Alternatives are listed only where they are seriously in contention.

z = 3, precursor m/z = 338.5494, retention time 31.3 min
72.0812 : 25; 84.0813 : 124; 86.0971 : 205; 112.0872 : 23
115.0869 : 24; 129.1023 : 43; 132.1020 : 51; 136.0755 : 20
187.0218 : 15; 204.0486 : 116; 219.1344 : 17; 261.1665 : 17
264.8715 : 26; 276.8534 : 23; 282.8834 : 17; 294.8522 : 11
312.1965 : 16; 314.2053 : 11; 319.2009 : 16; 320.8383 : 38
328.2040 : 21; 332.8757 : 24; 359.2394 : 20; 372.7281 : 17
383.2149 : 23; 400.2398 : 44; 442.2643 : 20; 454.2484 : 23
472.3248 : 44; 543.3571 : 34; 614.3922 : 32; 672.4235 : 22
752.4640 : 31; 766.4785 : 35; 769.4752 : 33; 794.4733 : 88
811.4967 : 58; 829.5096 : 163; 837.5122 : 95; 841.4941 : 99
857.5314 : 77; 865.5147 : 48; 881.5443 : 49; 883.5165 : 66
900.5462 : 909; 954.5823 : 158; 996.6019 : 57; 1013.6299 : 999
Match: RSRAALRAL - 99%
Molecular formula: C42H80N18O11
Theoretical neutral mass: 1012.6254 Da
Precursor error: +1.0 ppm
Matched intensity: 44%
Bond coverage: 7 of 8
Protein: Prolyl 3-hydroxylase 1 (P3H1, Q32P28)
Protein positions: 63-71
Organism: Homo sapiens
Order not fixed by the main ion series: S2-R3
Explained peaks: 132.10: y1, 359.24: y3, 472.32: y4, 543.36: y5, 614.39: y6, 857.53: y8, 400.24: b3, 328.20: b6^2, 811.50: b7, 383.21: b3-NH3, 454.25: b4-NH3, 319.20: b6-H2O^2, 794.47: b7-NH3, 865.51: b8-NH3, 332.88: prec-NH3^3, 1013.63: prec, 86.10: imm L/I, 112.09: imm R-NH3

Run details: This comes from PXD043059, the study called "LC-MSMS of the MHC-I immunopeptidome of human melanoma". Organism(s): Homo sapiens. The sample: extract: MHC class I immunoprecipitated peptides. Undigested sample; no protease applied. MS/MS acquired on orbitrap.